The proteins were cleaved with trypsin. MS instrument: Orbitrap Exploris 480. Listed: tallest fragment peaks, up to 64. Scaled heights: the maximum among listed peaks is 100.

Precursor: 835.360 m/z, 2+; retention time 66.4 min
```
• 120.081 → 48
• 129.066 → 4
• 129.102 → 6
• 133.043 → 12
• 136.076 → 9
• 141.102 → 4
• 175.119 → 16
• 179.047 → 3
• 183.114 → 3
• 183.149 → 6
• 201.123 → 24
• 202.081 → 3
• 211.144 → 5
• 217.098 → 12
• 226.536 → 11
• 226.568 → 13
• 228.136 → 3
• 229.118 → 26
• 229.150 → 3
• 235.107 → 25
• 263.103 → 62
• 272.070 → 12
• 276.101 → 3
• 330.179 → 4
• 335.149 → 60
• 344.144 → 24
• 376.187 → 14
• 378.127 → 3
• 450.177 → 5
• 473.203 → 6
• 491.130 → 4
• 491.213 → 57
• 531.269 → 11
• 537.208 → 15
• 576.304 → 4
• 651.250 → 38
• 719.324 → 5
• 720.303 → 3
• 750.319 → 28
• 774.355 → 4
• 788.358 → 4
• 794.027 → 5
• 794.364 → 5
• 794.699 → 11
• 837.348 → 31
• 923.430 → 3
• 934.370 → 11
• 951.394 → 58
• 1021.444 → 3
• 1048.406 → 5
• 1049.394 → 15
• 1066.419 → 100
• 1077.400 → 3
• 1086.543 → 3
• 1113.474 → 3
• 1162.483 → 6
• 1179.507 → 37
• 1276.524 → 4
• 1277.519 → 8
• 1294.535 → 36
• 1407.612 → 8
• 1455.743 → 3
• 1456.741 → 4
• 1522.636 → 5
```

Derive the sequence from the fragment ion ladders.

Precursor record: m/z 835.360 | charge 2+ | neutral mass 1668.705 Da.

From a start of water plus a proton (19.018), the y ions read from the C-terminal end:
y1 175.119: +156.101 = R
y2 335.149: +160.030 = C(+57.02)
y3 450.177: +115.028 = D
y4 537.208: +87.031 = S
y5 651.250: +114.042 = N
y6 750.319: +99.069 = V
y7 837.348: +87.029 = S
y8 951.394: +114.046 = N
y9 1066.419: +115.025 = D
y10 1179.507: +113.088 = L/I
y11 1294.535: +115.028 = D
y12 1407.612: +113.077 = L/I
y13 1522.636: +115.024 = D
The gap from the last y ion to the whole peptide (MH+) is 147.08, which corresponds to F

The b series is read from the N-terminus and starts from a proton (1.007):
b2 263.103: +262.096 = a gap that may be D + F, or M + M (this step gives no order)
b3 376.187: +113.084 = L/I
b4 491.213: +115.026 = D
b6 719.324: +228.111 = a gap that may be D + L/I, or E + V, or M + P (this step gives no order)

Assigned peptide FDLDIDNSVNSDC[+57.0215]R, theoretical mass 1668.705 Da. These steps cannot tell L from I.

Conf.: very high, 99%
Assigned peaks: 120.081 F immonium | 133.043 C(cam) immonium | 175.119 y1 | 201.123 DL-CO internal | 202.081 NS internal | 229.118 DL internal | 235.107 a2 | 263.103 b2 | 335.149 y2 | 344.144 DLD internal | 376.187 b3 | 450.177 y3 | 473.203 b4-H2O | 491.213 b4 | 537.208 y4 | 651.250 y5 | 719.324 b6 | 750.319 y6 | 837.348 y7 | 934.370 y8-NH3 | 951.394 y8 | 1048.406 y9-H2O | 1049.394 y9-NH3 | 1066.419 y9 | 1162.483 y10-NH3 | 1179.507 y10 | 1276.524 y11-H2O | 1294.535 y11 | 1407.612 y12 | 1522.636 y13